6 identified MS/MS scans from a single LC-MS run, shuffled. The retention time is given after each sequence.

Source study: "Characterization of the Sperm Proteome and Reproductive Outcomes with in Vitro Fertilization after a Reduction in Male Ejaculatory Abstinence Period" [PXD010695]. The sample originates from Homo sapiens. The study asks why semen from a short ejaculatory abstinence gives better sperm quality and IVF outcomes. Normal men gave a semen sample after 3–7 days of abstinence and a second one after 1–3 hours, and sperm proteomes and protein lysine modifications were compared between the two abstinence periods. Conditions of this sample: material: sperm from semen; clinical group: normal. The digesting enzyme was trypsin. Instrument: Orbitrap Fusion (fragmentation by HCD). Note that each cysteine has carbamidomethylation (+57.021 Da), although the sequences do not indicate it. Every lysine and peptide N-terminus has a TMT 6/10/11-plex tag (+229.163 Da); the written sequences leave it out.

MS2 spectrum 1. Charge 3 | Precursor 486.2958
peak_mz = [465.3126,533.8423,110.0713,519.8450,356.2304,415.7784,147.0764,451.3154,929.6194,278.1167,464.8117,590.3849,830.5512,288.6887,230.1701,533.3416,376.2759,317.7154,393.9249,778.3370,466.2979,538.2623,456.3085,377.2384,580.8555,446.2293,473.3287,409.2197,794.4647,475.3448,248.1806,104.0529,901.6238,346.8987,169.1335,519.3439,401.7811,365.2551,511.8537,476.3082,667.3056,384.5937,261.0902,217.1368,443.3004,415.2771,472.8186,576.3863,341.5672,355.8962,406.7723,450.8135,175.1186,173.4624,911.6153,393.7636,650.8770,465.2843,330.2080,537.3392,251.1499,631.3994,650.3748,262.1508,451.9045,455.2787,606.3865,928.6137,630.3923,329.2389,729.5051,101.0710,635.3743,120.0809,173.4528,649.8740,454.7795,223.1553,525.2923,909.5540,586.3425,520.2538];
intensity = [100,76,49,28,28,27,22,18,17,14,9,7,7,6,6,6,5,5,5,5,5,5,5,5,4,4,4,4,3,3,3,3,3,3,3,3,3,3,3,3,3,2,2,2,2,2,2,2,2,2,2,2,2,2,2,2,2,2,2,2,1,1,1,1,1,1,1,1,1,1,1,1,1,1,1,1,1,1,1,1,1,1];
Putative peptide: KAATVHLMQ
Estimated probability: 99%
Peaks accounted for: 147.0764: y1 | 278.1167: y2 | 729.5051: b3 | 365.2551: b3^2 | 830.5512: b4 | 415.7784: b4^2 | 929.6194: b5 | 465.3126: b5^2 | 533.8423: b6^2 | 590.3849: b7^2 | 261.0902: y2-NH3 | 406.7723: b4-H2O^2 | 911.6153: b5-H2O | 456.3085: b5-H2O^2 | 901.6238: a5 | 223.1553: int HL-CO | 251.1499: int HL | 409.2197: int ATVH | 101.0710: imm. Q | 104.0529: imm. M | 110.0713: imm. H | 230.1701: intact tag
Retention time: 17.4 min

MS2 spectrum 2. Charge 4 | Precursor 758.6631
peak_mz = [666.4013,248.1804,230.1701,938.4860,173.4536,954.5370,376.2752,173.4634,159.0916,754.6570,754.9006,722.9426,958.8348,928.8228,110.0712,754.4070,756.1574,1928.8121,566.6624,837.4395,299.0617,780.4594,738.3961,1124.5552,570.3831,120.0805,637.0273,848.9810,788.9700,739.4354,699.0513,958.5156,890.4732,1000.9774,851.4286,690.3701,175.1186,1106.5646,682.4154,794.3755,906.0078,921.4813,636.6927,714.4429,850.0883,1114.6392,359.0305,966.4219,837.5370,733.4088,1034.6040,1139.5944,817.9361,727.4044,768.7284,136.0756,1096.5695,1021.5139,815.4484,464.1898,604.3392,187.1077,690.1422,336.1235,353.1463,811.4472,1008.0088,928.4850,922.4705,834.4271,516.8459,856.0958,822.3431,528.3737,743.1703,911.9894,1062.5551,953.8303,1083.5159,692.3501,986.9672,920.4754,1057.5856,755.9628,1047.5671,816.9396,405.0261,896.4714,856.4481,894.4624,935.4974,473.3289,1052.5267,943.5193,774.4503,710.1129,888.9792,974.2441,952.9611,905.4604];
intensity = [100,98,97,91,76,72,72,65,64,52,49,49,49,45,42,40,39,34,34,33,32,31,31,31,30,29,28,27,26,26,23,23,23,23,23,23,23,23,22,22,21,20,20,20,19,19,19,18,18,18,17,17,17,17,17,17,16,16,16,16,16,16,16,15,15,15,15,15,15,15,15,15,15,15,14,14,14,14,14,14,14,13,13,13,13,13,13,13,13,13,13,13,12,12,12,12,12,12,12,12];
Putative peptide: MISEFTWPNHDLPSDKEAVK
Estimated probability: 99%
Peaks accounted for: 376.2752: y1 | 516.8459: y5^2 | 666.4013: y8^2 | 722.9426: y9^2 | 780.4594: y10^2 | 848.9810: y11^2 | 906.0078: y12^2 | 604.3392: y12^3 | 954.5370: y13^2 | 636.6927: y13^3 | 1047.5671: y14^2 | 690.3701: b4 | 837.4395: b5 | 938.4860: b6 | 1124.5552: b7 | 794.3755: b11^2 | 528.3737: y3-H2O | 920.4754: b6-H2O | 1106.5646: b7-H2O | 1096.5695: a7 | 754.4070: prec-NH3^4 | 464.1898: int PNHD | 110.0712: imm. H | 120.0805: imm. F | 159.0916: imm. W | 230.1701: intact tag | 637.0273: y13^3 M+1 | 754.6570: prec-NH3^4 M+1
Retention time: 27.9 min

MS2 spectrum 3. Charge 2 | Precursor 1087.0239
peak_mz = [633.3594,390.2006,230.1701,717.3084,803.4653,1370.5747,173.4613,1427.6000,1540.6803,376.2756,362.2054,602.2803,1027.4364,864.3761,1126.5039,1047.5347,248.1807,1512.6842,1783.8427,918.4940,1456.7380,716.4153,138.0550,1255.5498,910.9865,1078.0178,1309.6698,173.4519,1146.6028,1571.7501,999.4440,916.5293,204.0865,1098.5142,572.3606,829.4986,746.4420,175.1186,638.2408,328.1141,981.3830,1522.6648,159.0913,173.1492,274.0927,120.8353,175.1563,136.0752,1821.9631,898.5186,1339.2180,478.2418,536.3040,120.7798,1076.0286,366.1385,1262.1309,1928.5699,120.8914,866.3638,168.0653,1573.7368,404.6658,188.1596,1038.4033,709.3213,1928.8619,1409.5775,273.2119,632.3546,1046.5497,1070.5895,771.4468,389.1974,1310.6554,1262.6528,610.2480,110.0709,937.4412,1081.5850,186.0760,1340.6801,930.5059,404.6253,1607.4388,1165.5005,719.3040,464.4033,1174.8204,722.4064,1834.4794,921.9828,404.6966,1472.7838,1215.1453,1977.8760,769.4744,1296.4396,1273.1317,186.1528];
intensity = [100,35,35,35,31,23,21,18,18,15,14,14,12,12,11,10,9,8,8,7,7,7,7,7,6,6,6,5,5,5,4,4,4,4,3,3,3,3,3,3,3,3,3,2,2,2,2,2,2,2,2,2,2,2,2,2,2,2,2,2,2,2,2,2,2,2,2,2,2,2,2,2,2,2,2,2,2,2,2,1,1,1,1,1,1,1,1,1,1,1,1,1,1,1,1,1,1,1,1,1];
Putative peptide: CPDDFYVEDGIPCK
Estimated probability: 99%
Peaks accounted for: 376.2756: y1 | 536.3040: y2 | 633.3594: y3 | 746.4420: y4 | 803.4653: y5 | 918.4940: y6 | 1047.5347: y7 | 1146.6028: y8 | 1309.6698: y9 | 1456.7380: y10 | 1571.7501: y11 | 1783.8427: y13 | 390.2006: b1 | 602.2803: b3 | 717.3084: b4 | 864.3761: b5 | 1027.4364: b6 | 1126.5039: b7 | 1255.5498: b8 | 1370.5747: b9 | 1427.6000: b10 | 1540.6803: b11 | 1409.5775: b10-H2O | 1522.6648: b11-H2O | 362.2054: a1 | 999.4440: a6 | 1098.5142: a7 | 1512.6842: a11 | 1078.0178: prec-H2O^2 | 328.1141: int PDD | 638.2408: int PDDFY | 136.0752: imm. Y | 230.1701: intact tag
Retention time: 27.1 min

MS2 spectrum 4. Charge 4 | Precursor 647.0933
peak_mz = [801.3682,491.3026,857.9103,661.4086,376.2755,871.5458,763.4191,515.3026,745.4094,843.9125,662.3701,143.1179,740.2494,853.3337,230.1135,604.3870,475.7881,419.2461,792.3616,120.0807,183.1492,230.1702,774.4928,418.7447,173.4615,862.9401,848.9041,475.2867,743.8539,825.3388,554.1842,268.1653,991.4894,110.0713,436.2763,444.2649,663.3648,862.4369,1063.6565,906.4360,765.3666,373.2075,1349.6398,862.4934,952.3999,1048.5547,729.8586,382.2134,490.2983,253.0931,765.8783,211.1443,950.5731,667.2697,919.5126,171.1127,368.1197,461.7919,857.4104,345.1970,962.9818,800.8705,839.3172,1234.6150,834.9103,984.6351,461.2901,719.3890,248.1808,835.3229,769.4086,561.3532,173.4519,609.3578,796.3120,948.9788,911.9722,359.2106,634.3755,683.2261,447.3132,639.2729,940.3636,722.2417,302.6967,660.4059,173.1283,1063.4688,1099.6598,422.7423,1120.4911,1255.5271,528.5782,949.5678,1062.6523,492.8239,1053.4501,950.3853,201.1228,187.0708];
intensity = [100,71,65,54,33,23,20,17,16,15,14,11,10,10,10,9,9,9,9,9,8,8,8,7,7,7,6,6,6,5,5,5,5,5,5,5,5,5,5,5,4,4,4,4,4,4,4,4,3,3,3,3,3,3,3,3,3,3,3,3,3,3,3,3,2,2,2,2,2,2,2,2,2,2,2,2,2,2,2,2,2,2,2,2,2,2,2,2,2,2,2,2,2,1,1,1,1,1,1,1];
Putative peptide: DVAFTVGEGEDHDIPIGIDK
Estimated probability: 99%
Peaks accounted for: 376.2755: y1 | 491.3026: y2 | 604.3870: y3 | 302.6967: y3^2 | 661.4086: y4 | 774.4928: y5 | 871.5458: y6 | 436.2763: y6^2 | 984.6351: y7 | 1099.6598: y8 | 769.4086: y12^2 | 862.4369: y14^2 | 911.9722: y15^2 | 345.1970: b1 | 444.2649: b2 | 515.3026: b3 | 662.3701: b4 | 763.4191: b5 | 862.4934: b6 | 919.5126: b7 | 1048.5547: b8 | 1234.6150: b10 | 1349.6398: b11 | 743.8539: b12^2 | 801.3682: b13^2 | 857.9103: b14^2 | 906.4360: b15^2 | 962.9818: b16^2 | 991.4894: b17^2 | 745.4094: b5-H2O | 792.3616: b13-H2O^2 | 848.9041: b14-H2O^2 | 634.3755: a4 | 143.1179: int VA-CO | 171.1127: int VA | 173.1283: int TV-CO | 183.1492: int IP-CO | 187.0708: int GE | 201.1228: int TV | 211.1443: int IP | 253.0931: int DH | 268.1653: int PIG | 368.1197: int DHD | 110.0713: imm. H | 120.0807: imm. F | 230.1702: intact tag | 862.9401: y14^2 M+1
Retention time: 28.4 min

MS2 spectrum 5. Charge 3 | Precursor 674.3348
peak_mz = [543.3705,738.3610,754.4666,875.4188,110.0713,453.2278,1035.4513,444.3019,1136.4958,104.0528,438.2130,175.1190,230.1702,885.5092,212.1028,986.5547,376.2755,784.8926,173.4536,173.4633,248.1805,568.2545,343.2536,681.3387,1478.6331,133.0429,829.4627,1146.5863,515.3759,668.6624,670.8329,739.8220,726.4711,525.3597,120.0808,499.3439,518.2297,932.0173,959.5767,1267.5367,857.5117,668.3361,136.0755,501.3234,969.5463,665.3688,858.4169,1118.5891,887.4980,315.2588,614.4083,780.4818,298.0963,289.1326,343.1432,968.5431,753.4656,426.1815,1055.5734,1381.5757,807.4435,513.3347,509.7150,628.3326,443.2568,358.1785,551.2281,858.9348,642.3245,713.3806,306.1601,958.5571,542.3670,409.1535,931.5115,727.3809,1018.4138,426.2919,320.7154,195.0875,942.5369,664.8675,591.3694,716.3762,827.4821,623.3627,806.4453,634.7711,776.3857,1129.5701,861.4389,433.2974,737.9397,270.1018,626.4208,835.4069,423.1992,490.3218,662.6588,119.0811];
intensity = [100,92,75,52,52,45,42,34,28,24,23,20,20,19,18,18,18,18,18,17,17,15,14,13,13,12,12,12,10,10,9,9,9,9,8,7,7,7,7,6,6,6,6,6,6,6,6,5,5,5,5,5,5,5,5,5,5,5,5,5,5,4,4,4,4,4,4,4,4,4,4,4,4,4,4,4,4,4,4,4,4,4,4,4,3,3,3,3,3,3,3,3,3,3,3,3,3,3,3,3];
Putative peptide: ITVPNMTCHGIDFMR
Estimated probability: 99%
Peaks accounted for: 175.1190: y1 | 306.1601: y2 | 453.2278: y3 | 568.2545: y4 | 681.3387: y5 | 738.3610: y6 | 875.4188: y7 | 438.2130: y7^2 | 1035.4513: y8 | 518.2297: y8^2 | 1136.4958: y9 | 1267.5367: y10 | 1381.5757: y11 | 1478.6331: y12 | 739.8220: y12^2 | 343.2536: b1 | 444.3019: b2 | 543.3705: b3 | 754.4666: b5 | 885.5092: b6 | 986.5547: b7 | 1146.5863: b8 | 642.3245: b9^2 | 670.8329: b10^2 | 727.3809: b11^2 | 784.8926: b12^2 | 289.1326: y2-NH3 | 551.2281: y4-NH3 | 1018.4138: y8-NH3 | 509.7150: y8-NH3^2 | 426.2919: b2-H2O | 525.3597: b3-H2O | 968.5431: b7-H2O | 776.3857: b12-NH3^2 | 315.2588: a1 | 515.3759: a3 | 726.4711: a5 | 857.5117: a6 | 958.5571: a7 | 1118.5891: a8 | 668.3361: prec-H2O^3 | 668.6624: prec-NH3^3 | 195.0875: int HG | 212.1028: int PN | 270.1018: int CH-CO | 298.0963: int CH | 343.1432: int PNM | 423.1992: int HGID | 104.0528: imm. M | 110.0713: imm. H | 120.0808: imm. F | 133.0429: imm. C(cam) | 230.1702: intact tag | 969.5463: b7-H2O M+1
Retention time: 28.3 min

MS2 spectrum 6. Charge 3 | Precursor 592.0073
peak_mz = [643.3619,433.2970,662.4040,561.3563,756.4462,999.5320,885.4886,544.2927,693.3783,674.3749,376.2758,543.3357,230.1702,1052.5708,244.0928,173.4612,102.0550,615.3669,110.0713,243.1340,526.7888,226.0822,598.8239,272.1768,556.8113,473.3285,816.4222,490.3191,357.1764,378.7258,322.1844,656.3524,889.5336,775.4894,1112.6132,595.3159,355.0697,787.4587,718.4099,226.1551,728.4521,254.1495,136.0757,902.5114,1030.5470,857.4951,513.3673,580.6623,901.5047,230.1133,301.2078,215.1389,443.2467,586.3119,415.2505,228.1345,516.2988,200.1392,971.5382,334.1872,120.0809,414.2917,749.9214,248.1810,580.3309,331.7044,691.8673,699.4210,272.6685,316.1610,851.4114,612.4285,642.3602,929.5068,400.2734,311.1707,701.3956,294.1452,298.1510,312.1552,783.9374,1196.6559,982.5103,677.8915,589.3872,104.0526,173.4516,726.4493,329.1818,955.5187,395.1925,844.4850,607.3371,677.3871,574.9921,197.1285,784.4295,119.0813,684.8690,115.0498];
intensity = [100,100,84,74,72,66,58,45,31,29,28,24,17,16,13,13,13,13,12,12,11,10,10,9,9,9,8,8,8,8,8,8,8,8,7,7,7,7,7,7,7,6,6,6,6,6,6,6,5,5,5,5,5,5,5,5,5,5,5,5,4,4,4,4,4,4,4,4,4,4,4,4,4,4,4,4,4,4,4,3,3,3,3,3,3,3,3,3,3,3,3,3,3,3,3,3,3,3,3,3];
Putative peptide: ANEVLENLTQGK
Estimated probability: 99%
Peaks accounted for: 376.2758: y1 | 433.2970: y2 | 561.3563: y3 | 662.4040: y4 | 331.7044: y4^2 | 775.4894: y5 | 889.5336: y6 | 301.2078: b1 | 415.2505: b2 | 544.2927: b3 | 643.3619: b4 | 756.4462: b5 | 885.4886: b6 | 999.5320: b7 | 1112.6132: b8 | 272.6685: y3-NH3^2 | 982.5103: b7-NH3 | 516.2988: a3 | 615.3669: a4 | 728.4521: a5 | 857.4951: a6 | 971.5382: a7 | 197.1285: int LT-H2O | 200.1392: int NL-CO | 215.1389: int LT | 226.0822: int NE-H2O | 228.1345: int NL | 230.1133: int TQ | 243.1340: int LE | 244.0928: int NE | 311.1707: int NLT-H2O | 329.1818: int NLT | 357.1764: int LEN | 102.0550: imm. E | 230.1702: intact tag
Retention time: 28.8 min